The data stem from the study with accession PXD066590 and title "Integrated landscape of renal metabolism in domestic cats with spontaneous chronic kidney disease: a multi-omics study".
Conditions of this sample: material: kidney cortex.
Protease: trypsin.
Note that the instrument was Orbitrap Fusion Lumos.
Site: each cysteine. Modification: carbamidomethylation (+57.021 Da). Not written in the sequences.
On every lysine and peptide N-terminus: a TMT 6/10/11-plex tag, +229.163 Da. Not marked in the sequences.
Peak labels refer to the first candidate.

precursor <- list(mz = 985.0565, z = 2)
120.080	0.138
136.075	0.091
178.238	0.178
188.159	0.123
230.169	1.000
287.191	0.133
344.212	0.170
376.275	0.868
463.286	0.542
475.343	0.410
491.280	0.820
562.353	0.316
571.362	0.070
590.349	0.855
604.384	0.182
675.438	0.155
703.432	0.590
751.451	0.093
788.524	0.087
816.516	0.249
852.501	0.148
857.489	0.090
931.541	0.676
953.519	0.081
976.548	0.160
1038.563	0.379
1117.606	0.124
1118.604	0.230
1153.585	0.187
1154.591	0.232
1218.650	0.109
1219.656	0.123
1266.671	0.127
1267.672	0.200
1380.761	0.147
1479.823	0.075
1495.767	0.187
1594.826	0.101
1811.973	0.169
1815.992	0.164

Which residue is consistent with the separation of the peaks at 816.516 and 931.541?
That is a gap of 115.025, so it matches aspartate (D) (residue mass 115.027).

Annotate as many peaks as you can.
376.28 y1
475.34 y2
604.38 y3
751.45 y4
852.50 y5
1038.56 y7
1153.59 y8
1266.67 y9
287.19 b1
344.21 b2
491.28 b3
590.35 b4
703.43 b5
816.52 b6
931.54 b7
1117.61 b9
1218.65 b10
463.29 a3
562.35 a4
675.44 a5
788.52 a6
976.55 p-NH3++
120.08 F immonium
230.17 tag ion
1154.59 y8 M+1
1219.66 b10 M+1

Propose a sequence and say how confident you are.
- GGFVLLDGETFEVK (confident, 99%)

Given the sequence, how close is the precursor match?
Since the calculated m/z is 985.0560, the error works out to +0.5 ppm.

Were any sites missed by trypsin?
Missed sites: 0.